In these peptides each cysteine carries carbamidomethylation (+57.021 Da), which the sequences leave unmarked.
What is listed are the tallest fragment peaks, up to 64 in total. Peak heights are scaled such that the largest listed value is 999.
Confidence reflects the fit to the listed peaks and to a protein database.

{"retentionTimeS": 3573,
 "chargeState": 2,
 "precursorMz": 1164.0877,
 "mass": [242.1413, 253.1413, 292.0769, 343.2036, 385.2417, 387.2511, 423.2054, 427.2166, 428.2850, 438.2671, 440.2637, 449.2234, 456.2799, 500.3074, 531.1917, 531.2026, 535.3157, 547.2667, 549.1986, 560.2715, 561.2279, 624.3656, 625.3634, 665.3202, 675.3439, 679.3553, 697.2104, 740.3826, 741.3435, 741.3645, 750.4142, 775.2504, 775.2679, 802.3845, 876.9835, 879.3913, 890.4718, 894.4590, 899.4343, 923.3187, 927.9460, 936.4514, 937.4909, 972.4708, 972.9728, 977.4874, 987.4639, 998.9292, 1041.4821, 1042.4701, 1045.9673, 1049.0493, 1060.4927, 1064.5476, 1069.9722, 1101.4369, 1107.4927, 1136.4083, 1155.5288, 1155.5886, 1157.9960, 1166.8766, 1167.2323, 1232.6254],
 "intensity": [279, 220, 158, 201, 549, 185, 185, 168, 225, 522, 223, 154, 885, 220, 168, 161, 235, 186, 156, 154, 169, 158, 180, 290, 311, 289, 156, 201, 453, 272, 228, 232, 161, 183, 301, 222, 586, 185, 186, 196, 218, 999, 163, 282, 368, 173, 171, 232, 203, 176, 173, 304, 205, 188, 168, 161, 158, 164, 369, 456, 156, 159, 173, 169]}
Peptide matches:
* GLTLAPADGPTTDEVTLQVSGER	0.60
* other	0.40
Interpreted peaks: y18^2 (936.4514), b5 (456.2799), b4 (385.2417), b5-18 (438.2671), prec-17^2 (1155.5886), y6 (675.3439), b6-18 (535.3157), a5 (428.2850), y18-17^2 (927.9460), y11 (1232.6254), b7 (624.3656)

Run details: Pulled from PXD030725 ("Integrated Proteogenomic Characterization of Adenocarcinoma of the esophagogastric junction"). Source organism: Homo sapiens. Proteomic and phosphoproteomic profiling of esophagogastric junction adenocarcinoma tumors and paired normal adjacent tissues from patients. The design supports tumor versus normal adjacent tissue comparisons and comparison of proteomic subtypes among tumors. Recorded for this sample: material: esophagogastric junction tissue. Digestion of the proteins employed trypsin. Acquired on autoflex.